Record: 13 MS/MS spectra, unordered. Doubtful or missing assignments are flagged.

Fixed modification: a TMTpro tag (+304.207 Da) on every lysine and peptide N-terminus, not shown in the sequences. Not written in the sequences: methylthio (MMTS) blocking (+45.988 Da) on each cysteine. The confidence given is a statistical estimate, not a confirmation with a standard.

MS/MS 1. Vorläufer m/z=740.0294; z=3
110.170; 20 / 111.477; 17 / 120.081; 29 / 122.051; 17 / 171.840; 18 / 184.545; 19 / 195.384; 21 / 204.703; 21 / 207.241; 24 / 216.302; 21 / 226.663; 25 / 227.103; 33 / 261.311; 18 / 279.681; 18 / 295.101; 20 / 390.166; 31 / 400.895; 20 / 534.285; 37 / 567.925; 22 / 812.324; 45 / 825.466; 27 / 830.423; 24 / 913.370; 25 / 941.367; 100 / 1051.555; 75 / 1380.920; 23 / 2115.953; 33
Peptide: DNCEELIPEYLNFIR
Posterior probability: 0.90
Elemental formula: C92[13C]7H153N21[15N]2O30S2 | Calculated mass: 2217.0771 Da | Order taken from the database: D1-N2, C3-E4, P8-E9, Y10-R15
Peak labels: immonium F 120.081, internal PEY 390.166, b2 534.285, b4 812.324, y6 825.466, a5 913.370, b5 941.367, y8 1051.555

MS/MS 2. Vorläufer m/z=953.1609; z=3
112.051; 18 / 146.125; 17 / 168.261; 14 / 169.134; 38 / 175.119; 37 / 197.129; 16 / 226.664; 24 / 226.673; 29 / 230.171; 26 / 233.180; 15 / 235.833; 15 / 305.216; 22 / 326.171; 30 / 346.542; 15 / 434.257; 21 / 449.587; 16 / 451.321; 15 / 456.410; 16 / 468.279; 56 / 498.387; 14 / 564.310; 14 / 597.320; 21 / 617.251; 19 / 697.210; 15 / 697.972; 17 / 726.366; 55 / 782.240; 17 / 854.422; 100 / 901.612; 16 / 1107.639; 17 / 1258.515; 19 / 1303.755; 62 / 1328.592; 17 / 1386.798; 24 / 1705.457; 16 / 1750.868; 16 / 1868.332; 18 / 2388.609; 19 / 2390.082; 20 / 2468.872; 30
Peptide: YEEQPVEEVM(+15.99)PVLEEKER
Posterior probability: 0.90
Elemental formula: C113[13C]14H203N25[15N]4O42S | Calculated mass: 2856.4712 Da | Order taken from the database: P5-M10, P11-V12, L13-E17
Peak labels: y1 175.119, whole tag 305.216, internal PVE 326.171, b1 468.279, b2 597.320, b3 726.366, b4 854.422, y6 1107.639, y8 1303.755, y9-CH4SO 1386.798, b12 1750.868

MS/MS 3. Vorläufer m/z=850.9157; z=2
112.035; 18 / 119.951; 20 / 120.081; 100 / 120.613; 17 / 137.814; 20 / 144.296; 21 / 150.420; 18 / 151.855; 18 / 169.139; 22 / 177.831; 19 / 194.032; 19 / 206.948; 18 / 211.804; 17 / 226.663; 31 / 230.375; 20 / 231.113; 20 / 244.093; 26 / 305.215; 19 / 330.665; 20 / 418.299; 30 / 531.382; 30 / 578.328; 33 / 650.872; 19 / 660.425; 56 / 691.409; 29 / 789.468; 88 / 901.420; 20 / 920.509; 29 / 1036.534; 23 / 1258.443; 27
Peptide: LLEEMDQEFGVS
Posterior probability: 0.65
Peak labels: immonium F 120.081, whole tag 305.215, b1 418.299, b2 531.382, b3 660.425, b4 789.468, b5 920.509

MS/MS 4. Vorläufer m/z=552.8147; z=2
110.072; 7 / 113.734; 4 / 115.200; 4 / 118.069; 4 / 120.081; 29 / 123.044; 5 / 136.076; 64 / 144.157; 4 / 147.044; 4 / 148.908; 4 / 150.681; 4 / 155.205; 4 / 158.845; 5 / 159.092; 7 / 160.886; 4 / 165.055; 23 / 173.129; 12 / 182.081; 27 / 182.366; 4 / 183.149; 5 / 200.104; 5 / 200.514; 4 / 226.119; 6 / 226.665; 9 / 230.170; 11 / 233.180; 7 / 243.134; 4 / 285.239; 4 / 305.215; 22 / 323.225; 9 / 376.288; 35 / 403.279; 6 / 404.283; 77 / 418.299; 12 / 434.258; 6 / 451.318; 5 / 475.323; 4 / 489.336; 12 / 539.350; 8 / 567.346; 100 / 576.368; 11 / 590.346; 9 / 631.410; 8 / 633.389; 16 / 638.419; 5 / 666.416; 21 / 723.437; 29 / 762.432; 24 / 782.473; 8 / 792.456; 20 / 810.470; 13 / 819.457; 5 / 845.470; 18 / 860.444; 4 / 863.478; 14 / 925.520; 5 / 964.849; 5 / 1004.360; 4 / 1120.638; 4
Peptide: VYVGSIY
Posterior probability: 0.99
Elemental formula: C47[13C]7H82N8[15N]2O14 | Calculated mass: 1103.6188 Da | Order taken from the database: none
Peak labels: immonium Y 136.076, y1 182.081, whole tag 305.215, a1 376.288, b1 404.283, a2 539.350, b2 567.346, a3 638.419, b3 666.416, b4 723.437, a5 782.473, b5-H2O 792.456, b5 810.470

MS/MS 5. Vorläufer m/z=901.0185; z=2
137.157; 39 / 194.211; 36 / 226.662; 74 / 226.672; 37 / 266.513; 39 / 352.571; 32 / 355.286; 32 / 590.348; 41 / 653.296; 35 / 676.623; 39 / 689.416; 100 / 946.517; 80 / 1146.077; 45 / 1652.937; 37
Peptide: IDGVEQLNNILVIG
Posterior probability: 0.60
Peak labels: b3 590.348, b4 689.416, b6 946.517

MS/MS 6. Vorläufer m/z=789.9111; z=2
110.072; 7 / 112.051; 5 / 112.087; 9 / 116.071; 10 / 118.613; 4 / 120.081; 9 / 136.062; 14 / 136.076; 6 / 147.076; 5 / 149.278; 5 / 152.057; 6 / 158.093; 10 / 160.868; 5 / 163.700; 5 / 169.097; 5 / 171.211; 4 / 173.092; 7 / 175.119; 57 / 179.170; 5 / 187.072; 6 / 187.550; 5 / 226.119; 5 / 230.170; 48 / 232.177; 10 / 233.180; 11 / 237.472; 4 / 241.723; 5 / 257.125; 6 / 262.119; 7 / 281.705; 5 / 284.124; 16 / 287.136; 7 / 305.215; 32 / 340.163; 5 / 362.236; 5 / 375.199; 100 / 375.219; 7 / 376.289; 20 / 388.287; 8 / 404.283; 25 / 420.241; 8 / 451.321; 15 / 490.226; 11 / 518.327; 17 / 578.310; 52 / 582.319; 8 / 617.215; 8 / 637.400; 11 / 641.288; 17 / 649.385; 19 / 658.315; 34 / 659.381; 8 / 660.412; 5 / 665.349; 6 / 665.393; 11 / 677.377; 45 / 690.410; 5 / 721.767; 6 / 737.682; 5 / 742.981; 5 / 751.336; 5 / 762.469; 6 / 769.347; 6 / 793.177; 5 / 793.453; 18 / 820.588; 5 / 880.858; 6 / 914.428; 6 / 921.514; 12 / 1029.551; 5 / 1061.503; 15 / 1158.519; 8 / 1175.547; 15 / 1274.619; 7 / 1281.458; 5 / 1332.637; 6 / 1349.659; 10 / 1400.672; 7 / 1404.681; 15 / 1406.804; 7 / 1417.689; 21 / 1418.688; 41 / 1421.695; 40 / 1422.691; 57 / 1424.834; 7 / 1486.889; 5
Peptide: VNFQQPADAER
Posterior probability: 0.99
Elemental formula: C62[13C]7H108N18[15N]2O22 | Calculated mass: 1577.8123 Da | Order taken from the database: P6-A7, A9-E10
Peak labels: immonium R-NH3 112.087, immonium F 120.081, y1-NH3 158.093, y1 175.119, internal PAD 284.124, y2-NH3 287.136, whole tag 305.215, y3 375.199, a1 376.289, b1 404.283, y4 490.226, b2 518.327, a3 637.400, y6-NH3 641.288, y6 658.315, b3 665.393, y7-NH3 769.347, b4 793.453, y8 914.428, b5 921.514, y9 1061.503, y10-NH3 1158.519, y10 1175.547

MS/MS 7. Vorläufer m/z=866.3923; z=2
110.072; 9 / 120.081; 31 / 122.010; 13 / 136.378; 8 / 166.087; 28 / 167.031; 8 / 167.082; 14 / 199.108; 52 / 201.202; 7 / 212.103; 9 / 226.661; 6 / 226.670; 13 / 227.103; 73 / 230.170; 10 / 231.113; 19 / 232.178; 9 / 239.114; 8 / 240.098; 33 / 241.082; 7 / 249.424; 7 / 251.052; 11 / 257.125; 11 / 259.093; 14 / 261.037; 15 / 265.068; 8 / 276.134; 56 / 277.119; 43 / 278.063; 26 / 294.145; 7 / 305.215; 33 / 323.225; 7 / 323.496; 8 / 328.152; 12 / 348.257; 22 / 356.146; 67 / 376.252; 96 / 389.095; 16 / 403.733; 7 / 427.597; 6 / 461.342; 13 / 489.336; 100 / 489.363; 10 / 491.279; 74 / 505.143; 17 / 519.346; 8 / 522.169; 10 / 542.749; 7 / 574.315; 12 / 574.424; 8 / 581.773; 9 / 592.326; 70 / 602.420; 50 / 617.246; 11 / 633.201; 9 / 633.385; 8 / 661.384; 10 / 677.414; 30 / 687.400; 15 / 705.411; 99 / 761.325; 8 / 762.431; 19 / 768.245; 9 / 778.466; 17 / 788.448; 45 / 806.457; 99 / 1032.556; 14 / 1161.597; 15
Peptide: ADTLTPEECQQF
Posterior probability: 0.99
Elemental formula: C67[13C]7H115N15[15N]2O26S2 | Calculated mass: 1730.7816 Da | Order taken from the database: P6-E7, C9-Q10
Peak labels: immonium F 120.081, y1 166.087, internal TP 199.108, internal PE 227.103, internal EE-H2O 241.082, internal QQ 257.125, internal EE 259.093, y2-H2O 276.134, y2-NH3 277.119, internal CQ 278.063, y2 294.145, whole tag 305.215, internal TPE 328.152, a1 348.257, internal PEE 356.146, b1 376.252, b2 491.279, internal PEEC 505.143, b3-H2O 574.315, b3 592.326, internal PEECQ 633.201, a4 677.414, b4-H2O 687.400, b4 705.411, a5 778.466, b5-H2O 788.448, b5 806.457, b7 1032.556, b8 1161.597

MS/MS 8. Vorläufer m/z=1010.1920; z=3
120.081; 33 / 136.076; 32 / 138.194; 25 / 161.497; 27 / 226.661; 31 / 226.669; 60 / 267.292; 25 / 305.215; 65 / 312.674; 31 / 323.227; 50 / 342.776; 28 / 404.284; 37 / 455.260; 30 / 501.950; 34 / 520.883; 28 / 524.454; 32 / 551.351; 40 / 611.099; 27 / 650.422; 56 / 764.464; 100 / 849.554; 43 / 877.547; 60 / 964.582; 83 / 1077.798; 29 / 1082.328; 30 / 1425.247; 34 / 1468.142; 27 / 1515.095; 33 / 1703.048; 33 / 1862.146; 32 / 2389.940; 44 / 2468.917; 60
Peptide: VFVGGLSPDTSEEQIKEYFGAF
Posterior probability: 0.90
Elemental formula: C128[13C]14H212N26[15N]4O42 | Calculated mass: 3027.5726 Da | Order taken from the database: P8-F22
Peak labels: immonium F 120.081, immonium Y 136.076, whole tag 305.215, b1 404.284, b2 551.351, b3 650.422, b5 764.464, a6 849.554, b6 877.547, b7 964.582

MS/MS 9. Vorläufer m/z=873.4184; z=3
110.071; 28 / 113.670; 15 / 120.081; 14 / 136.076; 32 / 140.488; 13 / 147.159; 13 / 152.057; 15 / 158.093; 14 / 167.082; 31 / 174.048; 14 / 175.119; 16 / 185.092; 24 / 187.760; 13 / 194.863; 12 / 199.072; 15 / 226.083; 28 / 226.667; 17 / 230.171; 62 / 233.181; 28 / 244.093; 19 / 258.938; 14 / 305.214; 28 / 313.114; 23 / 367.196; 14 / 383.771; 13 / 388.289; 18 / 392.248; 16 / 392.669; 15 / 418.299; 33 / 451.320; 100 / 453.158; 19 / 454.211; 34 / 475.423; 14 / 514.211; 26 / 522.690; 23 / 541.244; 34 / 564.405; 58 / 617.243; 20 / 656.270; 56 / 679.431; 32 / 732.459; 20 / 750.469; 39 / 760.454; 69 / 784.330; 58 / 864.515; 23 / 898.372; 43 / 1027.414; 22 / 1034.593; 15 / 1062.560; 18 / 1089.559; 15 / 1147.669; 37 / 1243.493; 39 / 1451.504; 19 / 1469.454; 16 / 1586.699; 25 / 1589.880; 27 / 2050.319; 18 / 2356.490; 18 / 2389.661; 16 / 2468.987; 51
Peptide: CSDQNESEVEPSVNADLK
Posterior probability: 0.99
Elemental formula: C95[13C]14H178N24[15N]4O41S2 | Calculated mass: 2617.2497 Da | Order taken from the database: S7-E8, V9-E10, P11-V13
Peak labels: whole tag 305.214, y1 451.320, b1 454.211, b2 541.244, y2 564.405, b3 656.270, y3 679.431, y4-H2O 732.459, y4 750.469, b4 784.330, y5 864.515, b5 898.372, b6 1027.414, y8 1147.669, b8 1243.493

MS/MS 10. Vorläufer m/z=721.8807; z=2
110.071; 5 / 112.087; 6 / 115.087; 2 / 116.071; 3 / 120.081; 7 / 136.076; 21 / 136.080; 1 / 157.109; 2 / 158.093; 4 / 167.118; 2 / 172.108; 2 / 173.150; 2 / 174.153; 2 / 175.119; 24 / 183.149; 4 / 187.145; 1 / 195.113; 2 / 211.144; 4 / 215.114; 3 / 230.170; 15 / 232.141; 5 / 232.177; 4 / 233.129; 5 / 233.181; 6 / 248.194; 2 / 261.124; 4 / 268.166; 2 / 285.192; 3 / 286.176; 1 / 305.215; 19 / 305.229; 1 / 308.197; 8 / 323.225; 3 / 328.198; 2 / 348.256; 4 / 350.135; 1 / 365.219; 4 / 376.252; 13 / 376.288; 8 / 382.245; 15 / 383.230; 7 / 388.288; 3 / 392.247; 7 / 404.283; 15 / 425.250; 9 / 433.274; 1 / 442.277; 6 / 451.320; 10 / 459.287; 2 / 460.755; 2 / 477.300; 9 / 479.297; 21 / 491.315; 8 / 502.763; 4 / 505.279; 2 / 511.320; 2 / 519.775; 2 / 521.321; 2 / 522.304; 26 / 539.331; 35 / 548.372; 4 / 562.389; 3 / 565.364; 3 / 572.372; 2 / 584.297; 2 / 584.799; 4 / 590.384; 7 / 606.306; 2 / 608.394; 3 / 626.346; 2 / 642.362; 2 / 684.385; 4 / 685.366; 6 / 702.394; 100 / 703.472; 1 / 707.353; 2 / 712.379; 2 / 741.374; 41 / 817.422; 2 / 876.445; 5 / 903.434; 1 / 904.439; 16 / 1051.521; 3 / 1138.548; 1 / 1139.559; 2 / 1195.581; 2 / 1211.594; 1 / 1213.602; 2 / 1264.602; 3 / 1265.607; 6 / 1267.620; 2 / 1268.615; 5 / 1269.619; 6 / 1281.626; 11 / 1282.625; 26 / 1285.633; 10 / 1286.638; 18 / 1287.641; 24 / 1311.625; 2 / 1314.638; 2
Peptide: SFSDYPPLGR
Posterior probability: 0.98
Elemental formula: C60[13C]7H100N14[15N]2O19 | Calculated mass: 1441.7526 Da | Order taken from the database: F2-S3, P7-L8
Peak labels: immonium R-NH3 112.087, immonium F 120.081, immonium Y 136.076, y1-H2O 157.109, y1-NH3 158.093, internal PP-CO 167.118, y1 175.119, internal PL-CO 183.149, internal PP 195.113, internal PL 211.144, y2-NH3 215.114, y2 232.141, internal YP-CO 233.129, internal YP 261.124, internal PLG 268.166, whole tag 305.215, internal PPL 308.197, y3-NH3 328.198, internal FSD 350.135, internal PPLG 365.219, b1 392.247, y4-NH3 425.250, y4 442.277, a2 511.320, y5-NH3 522.304, y5 539.331, b3 626.346, y6-NH3 685.366, y6 702.394, b4 741.374, y7 817.422, a5 876.445, b5 904.439, y9 1051.521

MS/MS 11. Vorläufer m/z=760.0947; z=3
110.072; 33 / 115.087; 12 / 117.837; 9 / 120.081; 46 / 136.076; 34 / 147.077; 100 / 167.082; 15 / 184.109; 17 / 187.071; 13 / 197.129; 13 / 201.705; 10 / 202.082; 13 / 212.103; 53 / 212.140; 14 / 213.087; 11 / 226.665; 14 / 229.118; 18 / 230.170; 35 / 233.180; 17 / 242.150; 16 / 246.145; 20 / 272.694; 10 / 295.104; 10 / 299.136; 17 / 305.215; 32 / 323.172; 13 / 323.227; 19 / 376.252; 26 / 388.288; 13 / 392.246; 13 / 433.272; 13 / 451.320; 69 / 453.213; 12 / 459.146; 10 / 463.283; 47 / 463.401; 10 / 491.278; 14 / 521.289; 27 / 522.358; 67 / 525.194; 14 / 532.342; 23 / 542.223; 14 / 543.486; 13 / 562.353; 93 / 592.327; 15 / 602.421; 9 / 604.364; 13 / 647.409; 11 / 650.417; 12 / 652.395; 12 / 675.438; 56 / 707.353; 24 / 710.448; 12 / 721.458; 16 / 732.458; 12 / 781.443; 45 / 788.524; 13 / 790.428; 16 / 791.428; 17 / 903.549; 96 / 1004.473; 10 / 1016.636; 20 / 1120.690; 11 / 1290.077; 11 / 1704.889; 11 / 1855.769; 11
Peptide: SAVLLDLPNSGGEAQAK
Posterior probability: 0.99
Elemental formula: C87[13C]14H170N22[15N]4O32 | Calculated mass: 2277.2826 Da | Order taken from the database: P8-E13
Peak labels: internal SGG 202.082, internal PNS 299.136, whole tag 305.215, b1 392.246, y1 451.320, b2 463.283, y2 522.358, internal PNSGGE 542.223, b3 562.353, y3 650.417, b4 675.438, y4 721.458, b5 788.524, b6 903.549, b7 1016.636

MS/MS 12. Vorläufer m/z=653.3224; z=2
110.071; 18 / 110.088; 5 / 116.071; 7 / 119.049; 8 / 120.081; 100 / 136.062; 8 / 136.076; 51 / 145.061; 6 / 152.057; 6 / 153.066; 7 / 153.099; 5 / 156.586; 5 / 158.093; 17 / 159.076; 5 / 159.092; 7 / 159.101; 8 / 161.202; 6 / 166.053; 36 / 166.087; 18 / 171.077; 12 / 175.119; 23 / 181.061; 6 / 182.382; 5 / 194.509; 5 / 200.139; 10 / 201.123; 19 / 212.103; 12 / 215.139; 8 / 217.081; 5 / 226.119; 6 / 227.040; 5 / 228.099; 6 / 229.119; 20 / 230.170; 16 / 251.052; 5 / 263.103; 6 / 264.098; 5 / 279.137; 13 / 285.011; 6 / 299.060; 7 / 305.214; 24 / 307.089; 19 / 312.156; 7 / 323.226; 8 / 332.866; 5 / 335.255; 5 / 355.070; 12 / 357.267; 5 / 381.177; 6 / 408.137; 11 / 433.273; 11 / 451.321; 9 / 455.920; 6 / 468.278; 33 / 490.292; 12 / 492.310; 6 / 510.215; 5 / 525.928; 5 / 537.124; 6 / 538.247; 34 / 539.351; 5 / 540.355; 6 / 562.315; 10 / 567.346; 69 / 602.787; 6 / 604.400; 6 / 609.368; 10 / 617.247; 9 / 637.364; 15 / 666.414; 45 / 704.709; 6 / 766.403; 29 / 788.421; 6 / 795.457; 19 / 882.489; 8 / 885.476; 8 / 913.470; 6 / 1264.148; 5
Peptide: QGFEFNIM(+15.99)
Posterior probability: 0.85
Elemental formula: C53[13C]7H89N11[15N]2O17S | Calculated mass: 1304.6396 Da | Order taken from the database: none
Peak labels: immonium F 120.081, y1 166.053, y2-CH4SO 215.139, y2 279.137, whole tag 305.214, b1 433.273, b2 490.292, a3 609.368, b3 637.364, b4 766.403, a5 885.476, b5 913.470

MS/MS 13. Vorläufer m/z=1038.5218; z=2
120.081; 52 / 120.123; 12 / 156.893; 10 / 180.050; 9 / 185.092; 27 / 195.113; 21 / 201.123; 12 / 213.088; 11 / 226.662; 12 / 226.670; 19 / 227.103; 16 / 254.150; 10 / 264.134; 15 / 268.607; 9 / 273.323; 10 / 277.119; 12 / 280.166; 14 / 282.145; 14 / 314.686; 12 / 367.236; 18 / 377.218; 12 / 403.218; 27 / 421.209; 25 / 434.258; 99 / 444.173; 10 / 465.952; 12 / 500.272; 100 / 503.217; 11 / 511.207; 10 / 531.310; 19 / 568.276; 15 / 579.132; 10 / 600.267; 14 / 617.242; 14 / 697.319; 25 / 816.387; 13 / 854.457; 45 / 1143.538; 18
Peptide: EPPPEFEFIADPPSIS
Posterior probability: 0.85
Elemental formula: C91[13C]7H143N17[15N]2O30 | Calculated mass: 2075.0424 Da | Order taken from the database: P3-E5, F6-D11, P13-S16
Peak labels: immonium F 120.081, internal PS 185.092, internal PP 195.113, y2-H2O 201.123, internal DP 213.088, internal PE 227.103, internal PPS-H2O 264.134, internal EF 277.119, internal PPS 282.145, y4 403.218, internal PPPE 421.209, b1 434.258, y5 500.272, internal PEFE 503.217, b2 531.310, internal PPPEF 568.276, internal PPEFE 600.267, internal PPPEFE 697.319, b5 854.457

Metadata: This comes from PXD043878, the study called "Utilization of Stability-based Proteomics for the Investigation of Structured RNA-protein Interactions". Sampled organism(s): Homo sapiens. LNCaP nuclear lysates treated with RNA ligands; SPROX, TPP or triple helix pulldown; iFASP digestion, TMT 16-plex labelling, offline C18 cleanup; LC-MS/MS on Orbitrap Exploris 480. Conditions of this sample: strain: LNCaP; material: nuclear lysate. Protein digestion was performed with trypsin. Spectra were recorded on Orbitrap Exploris 480 using HCD fragmentation.